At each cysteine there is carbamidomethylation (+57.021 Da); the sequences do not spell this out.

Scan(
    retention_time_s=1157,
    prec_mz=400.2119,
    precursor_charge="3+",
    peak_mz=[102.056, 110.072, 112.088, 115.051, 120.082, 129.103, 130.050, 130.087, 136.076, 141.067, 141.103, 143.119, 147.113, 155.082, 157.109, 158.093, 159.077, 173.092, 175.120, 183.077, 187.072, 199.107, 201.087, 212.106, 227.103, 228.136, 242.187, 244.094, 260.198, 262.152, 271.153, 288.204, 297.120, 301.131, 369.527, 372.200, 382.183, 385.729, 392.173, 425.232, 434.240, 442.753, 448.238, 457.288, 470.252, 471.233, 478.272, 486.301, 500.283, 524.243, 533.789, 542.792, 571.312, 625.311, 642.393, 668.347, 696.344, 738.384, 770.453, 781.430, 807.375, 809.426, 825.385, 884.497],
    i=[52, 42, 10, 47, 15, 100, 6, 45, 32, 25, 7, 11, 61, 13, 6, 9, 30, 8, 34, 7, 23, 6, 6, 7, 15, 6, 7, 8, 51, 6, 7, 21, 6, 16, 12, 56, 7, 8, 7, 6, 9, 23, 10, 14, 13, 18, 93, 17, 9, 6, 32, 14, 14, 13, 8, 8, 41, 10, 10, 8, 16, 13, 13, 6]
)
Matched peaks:
y1-H2O+ 129.103
y8++ 478.272
y1+ 147.113
Imm-E 102.056
y2+ 260.198
b2+ 115.051
y1-NH3+ 130.087
y9-H2O++ 533.789
y7++ 442.753
y4+ 486.301
y10++ 571.312
y9++ 542.792
int. ANQR 470.252
Imm-R-NH3 112.088
y6+ 770.453
y7-NH3++ 434.240
y5+ 642.393
b3+ 244.094
y6++ 385.729
y2-H2O+ 242.187
b4-H2O+ 297.120
y7+ 884.497
Candidate peptides:
* GGEANQRPELK - confident
Mods: none
Chemical formula: C49H83N17O18
Calculated mass: 1197.6102 Da
Precursor mass error: +3.1 ppm
Matched intensity: 51%
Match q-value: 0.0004
Precursor neutral mass: 1197.614 Da

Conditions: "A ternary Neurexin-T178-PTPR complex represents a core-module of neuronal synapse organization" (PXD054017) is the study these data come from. Organisms in this study: Mus musculus and Rattus norvegicus. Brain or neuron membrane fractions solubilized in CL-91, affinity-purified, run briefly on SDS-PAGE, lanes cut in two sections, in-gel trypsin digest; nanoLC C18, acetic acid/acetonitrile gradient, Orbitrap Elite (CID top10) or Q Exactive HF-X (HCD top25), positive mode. Protease for the digest: trypsin. Fragmentation technique: HCD.